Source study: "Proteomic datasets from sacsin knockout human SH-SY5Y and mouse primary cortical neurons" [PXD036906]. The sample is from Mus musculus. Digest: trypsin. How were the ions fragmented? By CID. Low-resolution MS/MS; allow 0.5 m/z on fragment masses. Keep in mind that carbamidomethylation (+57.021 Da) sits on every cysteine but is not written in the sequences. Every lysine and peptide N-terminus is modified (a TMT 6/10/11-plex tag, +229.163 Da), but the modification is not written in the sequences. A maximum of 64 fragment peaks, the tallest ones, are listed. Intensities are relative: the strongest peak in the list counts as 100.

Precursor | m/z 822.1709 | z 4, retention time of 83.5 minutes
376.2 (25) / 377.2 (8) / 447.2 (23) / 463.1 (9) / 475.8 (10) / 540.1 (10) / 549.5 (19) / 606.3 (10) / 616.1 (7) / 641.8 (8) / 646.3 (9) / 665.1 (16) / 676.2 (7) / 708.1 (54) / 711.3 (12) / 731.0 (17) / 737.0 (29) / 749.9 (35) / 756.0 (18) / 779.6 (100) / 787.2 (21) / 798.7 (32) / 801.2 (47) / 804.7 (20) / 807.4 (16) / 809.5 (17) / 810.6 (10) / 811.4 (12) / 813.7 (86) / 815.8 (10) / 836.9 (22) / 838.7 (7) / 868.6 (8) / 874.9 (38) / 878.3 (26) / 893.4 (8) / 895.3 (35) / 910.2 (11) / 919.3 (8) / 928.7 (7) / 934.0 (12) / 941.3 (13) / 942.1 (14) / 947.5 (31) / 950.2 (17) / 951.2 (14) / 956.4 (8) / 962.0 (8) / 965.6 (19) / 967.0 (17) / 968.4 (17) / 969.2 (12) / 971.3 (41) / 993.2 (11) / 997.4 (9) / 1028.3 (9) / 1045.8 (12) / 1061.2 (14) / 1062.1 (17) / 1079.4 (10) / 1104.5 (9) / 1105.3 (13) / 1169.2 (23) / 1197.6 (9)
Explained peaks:
- 376.2: y1 +K
- 447.2: y2 +A
- 893.4: y5 +NNW[Dioxidation]
- 475.8: y6++ +G
- 676.2: y11++
- 838.7: b13++
- 895.3: b14++ +I
- 968.4: b15++ +F
- 1061.2: b17++ +GQ
- 1104.5: b18++ +S
- 798.7: b21+++ +GAG
- 665.1: y3 or b16+++
- 708.1: b11++ or b17+++
- 779.6: b20+++ or y4
- 377.2: y1 iso1
Proposed sequence: SGAFGHLFRPDNFIFGQSGAGNNW[Dioxidation]AK
Probability correct: 0.90
Modified residues: dioxidation on W24 | Chemical formula: C144[13C]8H219N39[15N]2O41 | Theoretical neutral mass: 3284.6521 Da | Precursor error: +0.7 ppm | Share of listed intensity explained: 30% | Backbone bonds with an ion: 9 of 25 | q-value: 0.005 | Species: Mus musculus | Residues the ladder does not order: S1-F13, G16-Q17, G19-A20, N22-W24